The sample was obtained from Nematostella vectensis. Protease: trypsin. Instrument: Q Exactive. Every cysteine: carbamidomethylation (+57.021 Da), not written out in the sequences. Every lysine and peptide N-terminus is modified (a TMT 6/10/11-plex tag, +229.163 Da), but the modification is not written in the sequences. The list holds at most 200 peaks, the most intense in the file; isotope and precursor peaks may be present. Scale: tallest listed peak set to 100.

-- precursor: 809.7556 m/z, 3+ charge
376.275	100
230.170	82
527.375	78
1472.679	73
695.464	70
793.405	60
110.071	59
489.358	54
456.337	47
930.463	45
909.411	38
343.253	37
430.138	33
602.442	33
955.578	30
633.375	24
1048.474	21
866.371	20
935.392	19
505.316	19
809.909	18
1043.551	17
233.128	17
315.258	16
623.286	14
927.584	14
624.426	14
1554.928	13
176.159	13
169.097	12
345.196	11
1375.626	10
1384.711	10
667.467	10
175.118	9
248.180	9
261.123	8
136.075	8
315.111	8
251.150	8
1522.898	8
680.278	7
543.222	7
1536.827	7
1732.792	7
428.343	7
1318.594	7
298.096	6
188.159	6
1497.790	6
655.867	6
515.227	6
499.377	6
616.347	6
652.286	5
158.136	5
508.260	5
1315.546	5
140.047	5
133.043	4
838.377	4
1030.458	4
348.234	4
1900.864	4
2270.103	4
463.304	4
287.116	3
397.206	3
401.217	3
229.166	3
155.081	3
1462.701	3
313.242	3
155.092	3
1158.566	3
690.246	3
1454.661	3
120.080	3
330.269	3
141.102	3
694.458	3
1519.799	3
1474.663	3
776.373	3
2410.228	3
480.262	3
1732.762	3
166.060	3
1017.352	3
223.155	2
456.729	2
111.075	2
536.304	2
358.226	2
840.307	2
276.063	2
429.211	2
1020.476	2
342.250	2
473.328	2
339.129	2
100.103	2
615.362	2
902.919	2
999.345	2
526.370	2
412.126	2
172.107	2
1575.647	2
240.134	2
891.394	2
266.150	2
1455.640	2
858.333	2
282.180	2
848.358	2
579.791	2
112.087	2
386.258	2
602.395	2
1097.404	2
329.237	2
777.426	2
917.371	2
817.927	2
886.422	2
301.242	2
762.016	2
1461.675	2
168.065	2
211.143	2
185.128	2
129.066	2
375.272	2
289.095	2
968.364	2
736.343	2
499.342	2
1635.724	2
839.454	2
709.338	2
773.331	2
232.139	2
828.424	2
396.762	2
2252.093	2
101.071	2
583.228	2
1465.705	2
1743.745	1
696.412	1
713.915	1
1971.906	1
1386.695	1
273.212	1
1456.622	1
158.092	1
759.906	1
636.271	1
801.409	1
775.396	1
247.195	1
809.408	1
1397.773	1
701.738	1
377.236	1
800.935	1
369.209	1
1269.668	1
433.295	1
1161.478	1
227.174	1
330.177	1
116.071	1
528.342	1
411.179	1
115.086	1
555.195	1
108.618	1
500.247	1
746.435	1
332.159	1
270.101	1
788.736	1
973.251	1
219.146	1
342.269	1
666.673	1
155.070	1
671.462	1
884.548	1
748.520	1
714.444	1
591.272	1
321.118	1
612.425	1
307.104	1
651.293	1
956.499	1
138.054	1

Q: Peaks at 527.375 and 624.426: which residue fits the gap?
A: Here the gap is 97.051, a match for proline (P) with its residue mass of 97.053.

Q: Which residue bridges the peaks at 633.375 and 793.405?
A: Measured gap 160.030 versus residue mass 160.031: a match to cysteine (C) with carbamidomethylation.

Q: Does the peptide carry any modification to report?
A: No.

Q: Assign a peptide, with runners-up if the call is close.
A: LLAPAPYPGCDLHCQEK
Est. probability: 99%
Alternative assignments: none found

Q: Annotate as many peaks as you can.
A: [(376.28, "y1+"), (230.17, "tag ion"), (527.38, "b3+"), (1472.68, "y10+"), (695.46, "b5+"), (793.41, "y4+"), (110.07, "imm(H)"), (456.34, "b2+"), (930.46, "y5+"), (343.25, "b1+"), (430.14, "internal PGCD"), (955.58, "b7+"), (633.38, "y3+"), (505.32, "y2+"), (1043.55, "y6+"), (233.13, "internal PY-CO"), (315.26, "a1+"), (927.58, "a7+"), (624.43, "b4+"), (169.10, "internal AP"), (1375.63, "y9+"), (1384.71, "b11+"), (667.47, "a5+"), (261.12, "internal PY"), (136.08, "imm(Y)"), (315.11, "internal PGC"), (251.15, "internal LH"), (680.28, "internal PGCDLH"), (543.22, "internal PGCDL"), (1732.79, "y12+"), (428.34, "a2+"), (1318.59, "y8+"), (298.10, "internal HC"), (1497.79, "b12+"), (499.38, "a3+"), (616.35, "y3-NH3+"), (133.04, "imm(C(cam))"), (397.21, "y4++"), (155.08, "internal PG"), (1158.57, "y7+"), (1454.66, "y10-H2O+"), (141.10, "internal AP-CO"), (776.37, "y4-NH3+"), (223.16, "internal LH-CO"), (456.73, "y5-H2O++"), (111.08, "imm(H) 13C"), (276.06, "internal CD"), (429.21, "internal PAPY"), (615.36, "y3-H2O+"), (240.13, "internal APA"), (266.15, "internal PAP"), (1455.64, "y10-NH3+"), (282.18, "internal LAP"), (579.79, "y7++"), (817.93, "b13++"), (185.13, "internal LA"), (289.10, "internal CQ"), (101.07, "imm(Q)"), (1971.91, "y15+"), (775.40, "y4-H2O+"), (411.18, "internal LHC"), (555.20, "internal HCQE"), (332.16, "internal APY"), (270.10, "internal HC-CO"), (651.29, "y8-NH3++")]

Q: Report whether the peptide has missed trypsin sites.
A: No, none.

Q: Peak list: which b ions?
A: b1, b2, b3, b4, b5, b7, b11, b12 and b13.

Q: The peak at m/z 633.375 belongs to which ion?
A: What appears at m/z 633.375 is y3+, namely the last 3 residues (QEK), charge 1+.

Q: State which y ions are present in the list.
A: y1, y2, y3, y4, y5, y6, y7, y8, y9, y10, y12 and y15.